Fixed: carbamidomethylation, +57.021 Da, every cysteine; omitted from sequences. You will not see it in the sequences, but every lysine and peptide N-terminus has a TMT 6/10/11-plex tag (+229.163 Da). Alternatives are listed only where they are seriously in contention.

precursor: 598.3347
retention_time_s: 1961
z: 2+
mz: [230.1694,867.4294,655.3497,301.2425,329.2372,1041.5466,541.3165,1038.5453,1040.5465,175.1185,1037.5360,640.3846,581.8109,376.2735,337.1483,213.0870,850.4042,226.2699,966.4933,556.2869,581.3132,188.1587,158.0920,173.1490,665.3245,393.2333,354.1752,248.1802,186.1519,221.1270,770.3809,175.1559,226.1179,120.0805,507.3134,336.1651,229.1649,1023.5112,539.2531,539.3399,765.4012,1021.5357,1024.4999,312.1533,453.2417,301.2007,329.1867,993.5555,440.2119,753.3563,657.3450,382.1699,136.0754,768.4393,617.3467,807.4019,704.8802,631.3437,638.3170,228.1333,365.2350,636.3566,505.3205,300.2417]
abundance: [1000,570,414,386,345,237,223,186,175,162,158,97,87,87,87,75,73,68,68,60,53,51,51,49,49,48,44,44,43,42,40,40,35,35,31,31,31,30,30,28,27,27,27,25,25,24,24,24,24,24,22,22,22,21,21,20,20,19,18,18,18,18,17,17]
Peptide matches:
#1 VPDVQD[Dehydrated]GVR (85%)
Modifications: dehydration on D6 | Formula: C49[13C]4H87N14[15N]O16 | Precursor error: -0.9 ppm | Bonds covered: 6 of 8 | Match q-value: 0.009
Peak annotations:
158.0920  y1-NH3+
175.1185  y1+
213.0870  internal PD
228.1333  internal VQ
230.1694  cleaved tag
301.2425  a1+
312.1533  internal PDV
329.2372  b1+
382.1699  internal VQD[Dehydrated]G
440.2119  internal PDVQ
539.2531  y5-NH3+
541.3165  b3+
556.2869  y5+
638.3170  y6-NH3+
640.3846  b4+
655.3497  y6+
753.3563  y7-NH3+
768.4393  b5+
770.3809  y7+
850.4042  y8-NH3+
867.4294  y8+

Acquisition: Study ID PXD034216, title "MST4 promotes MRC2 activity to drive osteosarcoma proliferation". Biological source: Homo sapiens. The sample: strain: SaOS-2; material: osteosarcoma cells; tmt mix: MST4 overexpression and empty vector control, three replicates each. Digestion was done with trypsin. Mass spectrometer: Orbitrap Fusion. Fragmentation method: HCD.